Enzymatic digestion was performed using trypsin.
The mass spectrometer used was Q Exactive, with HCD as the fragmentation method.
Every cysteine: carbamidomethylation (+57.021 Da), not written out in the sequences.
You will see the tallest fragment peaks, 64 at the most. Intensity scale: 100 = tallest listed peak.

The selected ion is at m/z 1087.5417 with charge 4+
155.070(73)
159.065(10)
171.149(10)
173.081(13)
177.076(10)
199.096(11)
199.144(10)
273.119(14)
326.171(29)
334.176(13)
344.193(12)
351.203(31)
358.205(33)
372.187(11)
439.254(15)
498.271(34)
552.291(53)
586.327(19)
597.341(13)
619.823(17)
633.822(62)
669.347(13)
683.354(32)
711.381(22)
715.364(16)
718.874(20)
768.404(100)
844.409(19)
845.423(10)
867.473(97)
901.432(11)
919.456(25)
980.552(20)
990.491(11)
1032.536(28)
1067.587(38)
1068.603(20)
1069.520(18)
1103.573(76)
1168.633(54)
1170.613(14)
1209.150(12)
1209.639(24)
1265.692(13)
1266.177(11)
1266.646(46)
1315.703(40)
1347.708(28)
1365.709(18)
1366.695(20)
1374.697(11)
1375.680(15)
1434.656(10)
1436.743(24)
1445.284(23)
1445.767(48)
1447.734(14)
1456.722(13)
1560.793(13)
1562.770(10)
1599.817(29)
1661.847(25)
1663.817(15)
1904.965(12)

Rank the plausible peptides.
#1 VVGEKDQYIAYVAYPLDLFEEGSVTNMFTSIVGNVFGFK (prob. 99%)

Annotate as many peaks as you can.
351.20 -> y3; 498.27 -> y4; 597.34 -> y5; 711.38 -> y6; 768.40 -> y7; 867.47 -> y8; 980.55 -> y9; 1067.59 -> y10; 1168.63 -> y11; 1315.70 -> y12; 1560.79 -> y14; 1661.85 -> y15; 1904.97 -> y18; 1374.70 -> y25²⁺; 199.14 -> b2; 919.46 -> b8; 1032.54 -> b9; 1103.57 -> b10; 552.29 -> b10²⁺; 1266.65 -> b11; 633.82 -> b11²⁺; 1365.71 -> b12; 683.35 -> b12²⁺; 1436.74 -> b13; 718.87 -> b13²⁺; 1599.82 -> b14; 334.18 -> y3-NH3; 715.36 -> y13-NH3²⁺; 901.43 -> b8-H2O; 1347.71 -> b12-H2O; 171.15 -> a2; 326.17 -> int. PLD; 372.19 -> int. KDQ; 439.25 -> int. PLDL; 586.33 -> int. PLDLF

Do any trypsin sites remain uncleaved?
1: after K5.